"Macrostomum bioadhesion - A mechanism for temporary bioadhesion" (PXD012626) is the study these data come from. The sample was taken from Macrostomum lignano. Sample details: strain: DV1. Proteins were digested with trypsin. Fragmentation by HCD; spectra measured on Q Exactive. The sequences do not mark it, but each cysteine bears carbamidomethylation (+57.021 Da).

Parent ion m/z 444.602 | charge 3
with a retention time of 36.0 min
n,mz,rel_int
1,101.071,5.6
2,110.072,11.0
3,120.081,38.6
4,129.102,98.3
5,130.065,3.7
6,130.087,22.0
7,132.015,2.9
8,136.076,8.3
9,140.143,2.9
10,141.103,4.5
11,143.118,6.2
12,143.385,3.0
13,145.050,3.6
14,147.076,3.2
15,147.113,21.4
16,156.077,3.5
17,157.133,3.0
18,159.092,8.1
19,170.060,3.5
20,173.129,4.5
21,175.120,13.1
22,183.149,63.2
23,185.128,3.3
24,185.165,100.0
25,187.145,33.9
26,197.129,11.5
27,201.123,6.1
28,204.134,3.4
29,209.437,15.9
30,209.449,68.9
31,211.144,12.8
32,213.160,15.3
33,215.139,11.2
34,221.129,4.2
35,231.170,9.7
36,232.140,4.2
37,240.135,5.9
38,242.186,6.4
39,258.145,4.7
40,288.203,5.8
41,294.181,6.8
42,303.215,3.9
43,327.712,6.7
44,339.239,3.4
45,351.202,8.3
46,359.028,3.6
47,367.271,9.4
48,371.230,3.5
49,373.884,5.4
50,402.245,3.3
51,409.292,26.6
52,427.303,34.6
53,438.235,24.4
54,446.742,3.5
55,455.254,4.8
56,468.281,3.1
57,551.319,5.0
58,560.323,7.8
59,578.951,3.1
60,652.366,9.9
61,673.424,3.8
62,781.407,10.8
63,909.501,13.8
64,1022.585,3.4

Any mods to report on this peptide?
Modifications to report: none.

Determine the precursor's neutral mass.
Subtract 1.00728 from the m/z and multiply the result by 3: 1330.784 Da.

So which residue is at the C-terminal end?
Lysine, K.

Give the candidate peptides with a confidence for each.
#1 LVPLKETISGFK - 0.99

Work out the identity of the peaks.
120.081 → imm F
129.102 → y1-H2O
130.087 → y1-NH3
147.113 → y1
185.165 → a2
213.160 → b2
240.135 → int ISG-H2O
258.145 → int ISG
294.181 → y2
339.239 → int PLK
351.202 → y3
371.230 → int LKE
373.884 → y10(3+)
438.235 → y4
446.742 → y8-NH3(2+)
455.254 → y8(2+)
468.281 → int PLKE
551.319 → y5
560.323 → y10(2+)
652.366 → y6
781.407 → y7
909.501 → y8
1022.585 → y9